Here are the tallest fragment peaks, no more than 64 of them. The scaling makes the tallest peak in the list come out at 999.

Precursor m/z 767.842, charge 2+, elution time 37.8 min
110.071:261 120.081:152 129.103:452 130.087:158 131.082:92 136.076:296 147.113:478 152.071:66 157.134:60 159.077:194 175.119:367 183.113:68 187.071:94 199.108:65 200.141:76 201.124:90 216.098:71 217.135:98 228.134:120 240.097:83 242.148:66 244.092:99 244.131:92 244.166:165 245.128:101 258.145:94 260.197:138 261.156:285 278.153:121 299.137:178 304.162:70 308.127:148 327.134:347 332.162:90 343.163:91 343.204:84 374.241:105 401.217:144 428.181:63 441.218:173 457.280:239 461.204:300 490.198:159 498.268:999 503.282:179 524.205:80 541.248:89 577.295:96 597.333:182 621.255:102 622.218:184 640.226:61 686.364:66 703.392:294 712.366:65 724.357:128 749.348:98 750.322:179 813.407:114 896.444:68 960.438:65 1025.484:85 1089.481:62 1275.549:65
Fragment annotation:
| m/z | ion |
|---|---|
| 175.119 | y(1) +R |
| 304.162 | y(2) +E |
| 401.217 | y(3) +P |
| 498.268 | y(4) +P |
| 597.333 | y(5) +V |
| 712.366 | y(6) +D |
| 813.407 | y(7) +T |
| 960.438 | y(8) +M[Oxidation] |
| 1089.481 | y(9) +E |
| 1275.549 | y(11) +GE |
| 159.077 | b(2) +SA |
| 896.444 | y(8)-CH4SO |
| 1025.484 | y(9)-CH4SO |
| 299.137 | b(4)-H2O |
| 428.181 | b(5)-H2O |
| 131.082 | a(2) |
Best candidate: SATGEEM[Oxidation]TDVPPER, 99%
Mods: oxidation on M7
Molecular formula: C61H99N17O27S
Calculated mass: 1533.6617 Da
Intensity explained: 28%
Bonds covered: 11 of 13
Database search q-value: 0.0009
Protein: Major facilitator superfamily (MFS) profile domain-containing protein (CELE_Y15E3A.4, Q9U2R3)
Residues: 448-461
Residues the ladder does not order: S1-A2, G4-E5

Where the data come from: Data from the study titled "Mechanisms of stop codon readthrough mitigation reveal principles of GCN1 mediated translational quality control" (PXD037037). The study covers Caenorhabditis elegans and Homo sapiens. The peptides result from digestion with trypsin. Spectra were acquired by HCD fragmentation; the instrument was Q Exactive HF.